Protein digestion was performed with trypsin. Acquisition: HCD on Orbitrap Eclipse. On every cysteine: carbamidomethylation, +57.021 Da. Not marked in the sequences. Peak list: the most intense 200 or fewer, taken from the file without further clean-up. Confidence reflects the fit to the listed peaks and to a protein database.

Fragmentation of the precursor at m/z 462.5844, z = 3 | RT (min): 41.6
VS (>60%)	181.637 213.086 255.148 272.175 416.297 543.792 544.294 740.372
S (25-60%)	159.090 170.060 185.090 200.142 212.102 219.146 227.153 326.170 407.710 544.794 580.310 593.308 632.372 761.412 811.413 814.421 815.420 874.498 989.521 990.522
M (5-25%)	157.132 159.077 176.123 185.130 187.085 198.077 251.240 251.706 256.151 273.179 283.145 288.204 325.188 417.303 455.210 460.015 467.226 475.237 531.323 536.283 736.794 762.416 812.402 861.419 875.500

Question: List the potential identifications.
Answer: WLPDLETDIRK (confidence 0.99)

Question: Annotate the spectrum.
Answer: 416.297 y3, 531.323 y4, 632.372 y5, 761.412 y6, 874.498 y7, 989.521 y8, 543.792 y9++, 200.142 y3-NH3++, 272.175 a2, 326.170 int. LPD, 455.210 int. PDLE, 159.090 Imm-W, 273.179 a2 13C, 417.303 y3 13C, 544.294 y9++ 13C, 544.794 y9++ 13C2, 762.416 y6 13C, 875.500 y7 13C, 990.522 y8 13C

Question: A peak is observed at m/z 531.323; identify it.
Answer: Ion: y4. m/z: 531.323. Corresponds to the last 4 residues (DIRK), charge 1+.